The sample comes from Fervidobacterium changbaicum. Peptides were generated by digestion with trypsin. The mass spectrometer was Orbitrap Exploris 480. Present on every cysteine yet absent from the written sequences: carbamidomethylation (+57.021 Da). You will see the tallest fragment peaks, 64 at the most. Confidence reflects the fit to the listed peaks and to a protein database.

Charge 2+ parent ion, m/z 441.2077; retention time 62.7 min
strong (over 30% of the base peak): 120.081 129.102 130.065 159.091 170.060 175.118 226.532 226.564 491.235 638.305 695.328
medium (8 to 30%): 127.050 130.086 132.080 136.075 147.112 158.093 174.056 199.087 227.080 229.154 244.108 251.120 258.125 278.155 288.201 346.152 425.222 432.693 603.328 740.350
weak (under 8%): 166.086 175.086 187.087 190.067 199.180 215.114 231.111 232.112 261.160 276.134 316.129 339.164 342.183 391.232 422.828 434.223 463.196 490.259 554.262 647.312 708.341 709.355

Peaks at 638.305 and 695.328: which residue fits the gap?
The observed gap, 57.023, agrees with the residue mass of glycine (G), 57.021.

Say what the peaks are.
120.081: imm(F); 158.093: y1-17; 159.091: imm(W); 175.118: y1; 215.114: y2-17; 244.108: b2; 276.134: internal FGA; 346.152: y3-17; 432.693: prec-17^2; 434.223: y4; 491.235: y5; 638.305: y6; 695.328: y7

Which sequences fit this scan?
WGFGAMGR
Probability: 99%

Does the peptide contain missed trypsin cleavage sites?
Zero.

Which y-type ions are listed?
y1, y4, y5, y6 and y7.

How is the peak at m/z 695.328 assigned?
That's y7 at m/z 695.328, in other words the last 7 residues (GFGAMGR), charge 1+.

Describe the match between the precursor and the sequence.
The mass error is -0.6 ppm, as the calculated m/z is 441.2080.